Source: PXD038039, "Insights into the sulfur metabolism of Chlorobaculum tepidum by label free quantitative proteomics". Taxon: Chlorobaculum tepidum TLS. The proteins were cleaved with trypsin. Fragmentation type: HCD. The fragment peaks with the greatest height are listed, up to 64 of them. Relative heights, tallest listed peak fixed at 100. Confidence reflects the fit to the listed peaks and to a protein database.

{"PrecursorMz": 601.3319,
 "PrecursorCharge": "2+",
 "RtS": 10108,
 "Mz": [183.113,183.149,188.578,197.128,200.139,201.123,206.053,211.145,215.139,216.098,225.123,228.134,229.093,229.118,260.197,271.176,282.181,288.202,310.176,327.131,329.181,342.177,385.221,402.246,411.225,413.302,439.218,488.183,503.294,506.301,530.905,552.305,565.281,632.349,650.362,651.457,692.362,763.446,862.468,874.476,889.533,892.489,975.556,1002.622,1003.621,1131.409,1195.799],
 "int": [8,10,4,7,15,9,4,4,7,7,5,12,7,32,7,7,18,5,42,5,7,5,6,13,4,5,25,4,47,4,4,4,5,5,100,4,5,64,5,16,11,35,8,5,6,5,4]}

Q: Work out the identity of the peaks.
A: y5 at 650.36, y6 at 763.45, y4 at 503.29, b3 at 310.18, y7 at 892.49, internal VE at 229.12, b4 at 439.22, a3 at 282.18, y7-18 at 874.48, internal NI-28 at 200.14, y3 at 402.25, internal NI at 228.13, internal VE-28 at 201.12, a2 at 183.11, internal TNI at 329.18, internal TN at 216.10, y2-17 at 271.18, y3-17 at 385.22, y2 at 288.20, y5-18 at 632.35, b5 at 552.31, a4 at 411.23

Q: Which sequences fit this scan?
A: (-17.03)-QVVELFTNIR - 99%